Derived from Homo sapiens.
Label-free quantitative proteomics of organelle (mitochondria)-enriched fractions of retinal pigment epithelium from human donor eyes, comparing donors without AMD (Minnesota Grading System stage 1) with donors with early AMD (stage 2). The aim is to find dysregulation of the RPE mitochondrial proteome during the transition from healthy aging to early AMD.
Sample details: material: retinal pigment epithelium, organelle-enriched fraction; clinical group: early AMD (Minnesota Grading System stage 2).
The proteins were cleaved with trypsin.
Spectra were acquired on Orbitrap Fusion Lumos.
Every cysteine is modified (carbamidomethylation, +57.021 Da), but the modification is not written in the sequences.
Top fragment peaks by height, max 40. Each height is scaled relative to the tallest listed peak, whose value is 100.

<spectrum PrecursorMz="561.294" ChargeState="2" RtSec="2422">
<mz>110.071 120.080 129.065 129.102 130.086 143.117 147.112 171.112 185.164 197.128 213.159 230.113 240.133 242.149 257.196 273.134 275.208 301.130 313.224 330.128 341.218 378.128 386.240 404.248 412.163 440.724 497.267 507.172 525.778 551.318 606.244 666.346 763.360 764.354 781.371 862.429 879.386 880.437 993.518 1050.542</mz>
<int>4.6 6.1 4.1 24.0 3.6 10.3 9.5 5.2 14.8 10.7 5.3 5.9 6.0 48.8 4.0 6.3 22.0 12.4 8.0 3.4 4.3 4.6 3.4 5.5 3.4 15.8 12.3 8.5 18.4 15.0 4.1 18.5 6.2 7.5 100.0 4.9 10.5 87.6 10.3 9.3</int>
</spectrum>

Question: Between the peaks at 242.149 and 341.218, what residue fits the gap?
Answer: Here the gap is 99.069, a match for valine (V) with its residue mass of 99.068.

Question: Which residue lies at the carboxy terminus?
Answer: Lysine (K).

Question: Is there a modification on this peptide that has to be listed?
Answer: Negative.

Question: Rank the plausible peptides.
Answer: AGLVDDFEKK
Certainty: confident

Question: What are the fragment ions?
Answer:
| m/z | ion |
|---|---|
| 781.371 | y_6+ |
| 880.437 | y_7+ |
| 242.149 | b_3+ |
| 129.102 | y_1-H2O+ |
| 275.208 | y_2+ |
| 666.346 | y_5+ |
| 525.778 | y_9++ |
| 440.724 | y_7++ |
| 551.318 | y_4+ |
| 185.164 | internal LV-CO |
| 497.267 | y_8++ |
| 143.117 | internal GL-CO |
| 993.518 | y_8+ |
| 147.112 | y_1+ |
| 1050.542 | y_9+ |
| 507.172 | internal DDFE |
| 313.224 | a_4+ |
| 764.354 | y_6-NH3+ |
| 763.360 | y_6-H2O+ |
| 120.080 | imm. F |
| 404.248 | y_3+ |
| 213.159 | internal LV |
| 171.112 | internal GL |
| 862.429 | y_7-H2O+ |
| 378.128 | internal DDF |
| 341.218 | b_4+ |
| 129.065 | b_2+ |
| 257.196 | y_2-H2O+ |
| 130.086 | y_1-NH3+ |
| 386.240 | y_3-H2O+ |
| 330.128 | internal VDD |